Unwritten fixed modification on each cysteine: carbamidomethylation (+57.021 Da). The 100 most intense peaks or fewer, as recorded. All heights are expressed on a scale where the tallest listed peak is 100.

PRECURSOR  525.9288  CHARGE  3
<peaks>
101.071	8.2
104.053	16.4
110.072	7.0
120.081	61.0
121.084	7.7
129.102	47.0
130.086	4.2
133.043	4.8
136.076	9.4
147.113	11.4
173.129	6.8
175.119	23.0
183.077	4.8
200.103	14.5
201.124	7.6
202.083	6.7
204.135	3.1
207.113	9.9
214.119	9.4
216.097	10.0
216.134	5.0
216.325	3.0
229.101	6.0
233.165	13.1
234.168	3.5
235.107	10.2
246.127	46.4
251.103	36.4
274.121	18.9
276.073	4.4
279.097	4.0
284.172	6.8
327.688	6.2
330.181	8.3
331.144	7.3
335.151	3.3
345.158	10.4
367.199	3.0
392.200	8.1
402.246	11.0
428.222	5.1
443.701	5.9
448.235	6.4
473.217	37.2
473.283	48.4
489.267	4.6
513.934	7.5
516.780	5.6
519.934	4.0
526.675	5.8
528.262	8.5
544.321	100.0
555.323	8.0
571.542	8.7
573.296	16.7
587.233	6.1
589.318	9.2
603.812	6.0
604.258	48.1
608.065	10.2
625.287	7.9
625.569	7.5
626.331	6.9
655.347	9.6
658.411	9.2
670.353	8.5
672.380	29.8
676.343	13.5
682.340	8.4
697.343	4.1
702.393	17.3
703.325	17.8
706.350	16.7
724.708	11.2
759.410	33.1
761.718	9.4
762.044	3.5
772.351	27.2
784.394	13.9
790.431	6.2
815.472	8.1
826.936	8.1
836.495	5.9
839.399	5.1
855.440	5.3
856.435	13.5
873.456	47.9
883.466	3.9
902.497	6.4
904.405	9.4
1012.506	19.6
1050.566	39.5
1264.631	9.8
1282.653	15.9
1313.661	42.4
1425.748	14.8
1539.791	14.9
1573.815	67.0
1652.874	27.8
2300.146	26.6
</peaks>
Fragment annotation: 175.119: y1 | 402.246: y3 | 473.283: y4 | 544.321: y5 | 672.380: y6 | 759.410: y7 | 873.456: y8 | 274.121: b2 | 345.158: b3 | 473.217: b4 | 604.258: b5 | 703.325: b6 | 904.405: b8 | 655.347: y6-NH3 | 855.440: y8-H2O | 856.435: y8-NH3 | 428.222: y8-H2O(2+) | 587.233: b5-NH3 | 133.043: a1 | 246.127: a2 | 331.144: int AQM | 101.071: immonium Q | 104.053: immonium M
Sequence: CIAQMVNSQAANIR
Confidence: 0.99
PTMs: only the fixed ones | Monoisotopic mass: 1574.7657 Da | Explained intensity: 37% | Cleavages seen: 11 of 13 | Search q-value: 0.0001 | Precursor neutral mass: 1574.765 Da | Order not shown by the fragments: C1-I2, N12-I13

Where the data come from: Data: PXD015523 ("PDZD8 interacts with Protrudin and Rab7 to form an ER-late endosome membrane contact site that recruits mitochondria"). Species of origin: Homo sapiens. Sample conditions: strain: HCT116; material: cells; treatment: DSP crosslinking; extract: immunoprecipitation, on-bead tryptic digest. Enzyme used for proteolysis: trypsin. MS used: Q Exactive Plus. Peaks come from MaxQuant's processed lists, in which most multiply charged fragments are given as 1+.